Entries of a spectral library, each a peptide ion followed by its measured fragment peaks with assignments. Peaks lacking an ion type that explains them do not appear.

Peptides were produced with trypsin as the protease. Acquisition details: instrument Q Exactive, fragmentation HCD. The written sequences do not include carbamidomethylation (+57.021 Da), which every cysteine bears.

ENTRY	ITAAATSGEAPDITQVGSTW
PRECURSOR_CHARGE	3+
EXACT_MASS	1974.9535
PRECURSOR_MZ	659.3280
mz        Intensity annotation
159.092   405       Imm-W
187.144   256       a2
197.128   271       b2-H2O
205.097   1000      y1
215.139   371       b2
226.119   140       int TAA-H2O
244.129   274       int TAA
258.108   99        int GEA
268.165   274       b3-H2O
274.103   98        int SGE
284.125   116       int APD
286.176   110       b3
288.134   202       y2-H2O
306.145   557       y2
315.166   367       int TAAA
326.171   254       int PDI
329.182   135       int TQV
357.213   187       b4
410.240   140       b5-H2O
427.219   164       int PDIT
428.251   147       b5
511.288   196       b6-H2O
549.271   100       y5
555.278   361       int PDITQ
598.323   105       b7-H2O
654.346   261       int PDITQV
784.384   176       b9-H2O
802.394   239       b9
855.421   228       b10-H2O
873.432   327       b10
1085.511  140       b12
Match confidence: 99%